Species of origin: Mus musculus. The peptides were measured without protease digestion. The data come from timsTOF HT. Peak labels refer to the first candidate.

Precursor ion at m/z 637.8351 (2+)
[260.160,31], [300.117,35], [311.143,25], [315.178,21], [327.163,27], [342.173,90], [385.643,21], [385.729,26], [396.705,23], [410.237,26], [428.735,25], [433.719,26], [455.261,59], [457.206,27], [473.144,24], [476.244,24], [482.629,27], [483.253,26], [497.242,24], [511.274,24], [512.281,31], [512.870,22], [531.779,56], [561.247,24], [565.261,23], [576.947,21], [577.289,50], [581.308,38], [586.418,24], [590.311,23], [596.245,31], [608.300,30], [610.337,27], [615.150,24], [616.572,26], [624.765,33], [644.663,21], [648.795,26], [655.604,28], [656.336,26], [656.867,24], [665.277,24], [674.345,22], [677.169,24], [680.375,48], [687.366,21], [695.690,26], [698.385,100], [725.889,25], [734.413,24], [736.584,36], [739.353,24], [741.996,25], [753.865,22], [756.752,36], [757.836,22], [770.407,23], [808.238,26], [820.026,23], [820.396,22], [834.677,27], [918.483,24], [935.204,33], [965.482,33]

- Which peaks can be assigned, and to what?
  y(2)	260.16
b(3)	342.17
b(4)	455.26
y(4)	476.24
b(5)	512.28
y(5)	577.29
b(6)-H2O	581.31
b(7)-H2O	680.38
b(7)	698.39
y(8)	820.40

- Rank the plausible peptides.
  VNQIGSVTESLQ, 0.85; alternatively VNQIGSVTESIQ, 0.15
Mass alone cannot separate the I and L versions.

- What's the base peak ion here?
  The identity of the m/z 698.385 peak is b(7): the first 7 residues (VNQIGSV), charge 1+.

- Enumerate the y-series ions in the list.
  y2, y4, y5 and y8.